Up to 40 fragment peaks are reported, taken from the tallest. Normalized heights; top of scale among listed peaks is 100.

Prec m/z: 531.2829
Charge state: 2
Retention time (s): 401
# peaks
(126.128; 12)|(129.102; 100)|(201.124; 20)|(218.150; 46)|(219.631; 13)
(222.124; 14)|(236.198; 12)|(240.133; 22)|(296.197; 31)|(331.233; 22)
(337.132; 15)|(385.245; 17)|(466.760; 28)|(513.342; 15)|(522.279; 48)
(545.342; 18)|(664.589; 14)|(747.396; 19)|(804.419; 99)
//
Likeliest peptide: EKGSDVLGTR
Estimated confidence: probable, 90%
Modifications: none | Chemical formula: C43H76N14O17 | Backbone bonds with an ion: 4 of 9 | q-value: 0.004 | Organism: Eubacterium maltosivorans
Annotated peaks:
240.133: b2-H2O+
466.760: y9++
522.279: precursor-H2O++
545.342: y5+
747.396: y7+
804.419: y8+

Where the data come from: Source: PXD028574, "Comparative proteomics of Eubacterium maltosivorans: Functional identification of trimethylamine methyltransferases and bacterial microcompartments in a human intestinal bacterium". The sample comes from Eubacterium maltosivorans. Experimental condition: material: cells; medium: basal medium with 2.5 g/L peptone and 2.5 g/L yeast extract; treatment: betaine; dose: 20 mM; time: late exponential phase. Protein digestion was performed with trypsin. Spectra from Orbitrap Exploris 480, fragmentation method HCD.